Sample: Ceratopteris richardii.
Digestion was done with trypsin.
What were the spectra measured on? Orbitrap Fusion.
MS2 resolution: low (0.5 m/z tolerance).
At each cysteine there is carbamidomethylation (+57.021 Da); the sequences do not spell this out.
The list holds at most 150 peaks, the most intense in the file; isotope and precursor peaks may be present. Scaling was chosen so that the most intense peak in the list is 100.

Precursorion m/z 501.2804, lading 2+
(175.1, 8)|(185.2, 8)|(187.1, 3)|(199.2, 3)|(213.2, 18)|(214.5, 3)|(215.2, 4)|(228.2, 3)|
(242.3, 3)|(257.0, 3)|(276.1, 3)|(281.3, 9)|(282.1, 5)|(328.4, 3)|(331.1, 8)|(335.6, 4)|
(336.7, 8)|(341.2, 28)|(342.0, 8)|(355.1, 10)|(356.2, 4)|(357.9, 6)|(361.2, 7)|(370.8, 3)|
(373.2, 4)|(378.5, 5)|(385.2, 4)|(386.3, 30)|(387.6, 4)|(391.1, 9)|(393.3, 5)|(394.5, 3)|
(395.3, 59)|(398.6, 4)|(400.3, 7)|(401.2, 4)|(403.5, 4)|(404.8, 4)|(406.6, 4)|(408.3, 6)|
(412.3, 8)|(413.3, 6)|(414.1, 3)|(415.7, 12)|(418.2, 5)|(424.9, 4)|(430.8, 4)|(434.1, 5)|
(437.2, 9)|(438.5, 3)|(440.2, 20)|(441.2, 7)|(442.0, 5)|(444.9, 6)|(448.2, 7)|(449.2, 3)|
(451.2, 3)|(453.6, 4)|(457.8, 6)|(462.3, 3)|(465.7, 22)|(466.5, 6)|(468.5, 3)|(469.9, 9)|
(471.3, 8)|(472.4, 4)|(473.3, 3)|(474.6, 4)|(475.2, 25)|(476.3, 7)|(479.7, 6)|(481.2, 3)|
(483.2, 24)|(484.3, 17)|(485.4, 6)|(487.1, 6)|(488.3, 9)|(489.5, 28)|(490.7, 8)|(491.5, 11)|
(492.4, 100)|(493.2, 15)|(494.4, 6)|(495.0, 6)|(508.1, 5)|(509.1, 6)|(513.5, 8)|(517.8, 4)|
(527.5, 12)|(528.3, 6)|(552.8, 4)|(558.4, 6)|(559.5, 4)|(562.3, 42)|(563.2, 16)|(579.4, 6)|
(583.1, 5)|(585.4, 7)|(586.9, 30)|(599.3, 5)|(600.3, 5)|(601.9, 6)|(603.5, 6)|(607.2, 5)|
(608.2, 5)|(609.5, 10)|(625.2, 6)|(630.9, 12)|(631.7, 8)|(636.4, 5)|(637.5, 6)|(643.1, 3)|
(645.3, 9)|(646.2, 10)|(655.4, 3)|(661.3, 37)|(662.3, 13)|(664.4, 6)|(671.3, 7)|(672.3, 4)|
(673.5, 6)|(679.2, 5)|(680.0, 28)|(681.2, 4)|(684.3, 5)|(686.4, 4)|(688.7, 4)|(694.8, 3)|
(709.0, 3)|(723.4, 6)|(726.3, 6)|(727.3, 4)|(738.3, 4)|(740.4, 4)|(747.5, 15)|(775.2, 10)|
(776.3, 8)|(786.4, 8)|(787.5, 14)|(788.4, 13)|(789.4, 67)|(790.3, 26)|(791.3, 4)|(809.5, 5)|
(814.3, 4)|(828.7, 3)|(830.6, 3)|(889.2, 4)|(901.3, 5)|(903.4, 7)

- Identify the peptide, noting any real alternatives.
  IVQVSGGWR
Posterior probability: 0.99

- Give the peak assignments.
  - y1, 175.1
- b2, 213.2
- y6^2, 331.1
- b3, 341.2
- y2, 361.2
- y7^2, 395.3
- y3, 418.2
- b4, 440.2
- b4 isotope, 441.2
- y4, 475.2
- y4 isotope, 476.3
- parent-18^2, 492.4
- y5, 562.3
- y5 isotope, 563.2
- y6, 661.3
- y6 isotope, 662.3
- y7, 789.4
- y7 isotope, 790.3

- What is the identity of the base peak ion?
  It is parent-18^2 at m/z 492.4: the whole peptide after loss of water.

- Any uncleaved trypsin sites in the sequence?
  No missed cleavages.

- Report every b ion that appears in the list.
  b2, b3 and b4.